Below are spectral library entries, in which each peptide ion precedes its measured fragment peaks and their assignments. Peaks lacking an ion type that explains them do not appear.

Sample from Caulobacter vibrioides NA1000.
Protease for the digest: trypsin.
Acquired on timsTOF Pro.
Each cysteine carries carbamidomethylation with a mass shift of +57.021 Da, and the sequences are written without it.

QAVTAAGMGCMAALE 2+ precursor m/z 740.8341
299.166 170 b3
332.180 163 y3
400.223 129 b4
471.258 245 b5
542.290 237 b6
581.303 112 b7-18
599.307 349 b7
730.350 116 b8
769.367 150 b9-18
770.347 130 b9-17
787.384 108 b9
947.409 929 b10
1010.410 113 y10
1078.444 999 b11
1132.452 104 b12-17
1149.478 324 b12
1220.516 808 b13
Posterior probability: 99%

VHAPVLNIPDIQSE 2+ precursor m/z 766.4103
213.086 32 internal PD
237.133 37 b2
345.142 48 y3-18
346.125 67 y3-17
363.145 40 y3
366.211 34 b7(2+)
405.221 46 b4
454.227 255 internal PDIQ
476.230 51 y4
504.287 79 b5
541.261 32 internal PDIQS
574.240 44 y5-17
617.378 159 b6
640.852 69 b12-17(2+)
649.375 48 b12(2+)
670.300 43 y6-18
671.299 119 y6-17
684.372 49 b13-17(2+)
688.313 832 y6
731.415 279 b7
801.387 87 y7
844.509 999 b8
1056.588 167 b10
1169.669 223 b11
Posterior probability: 99%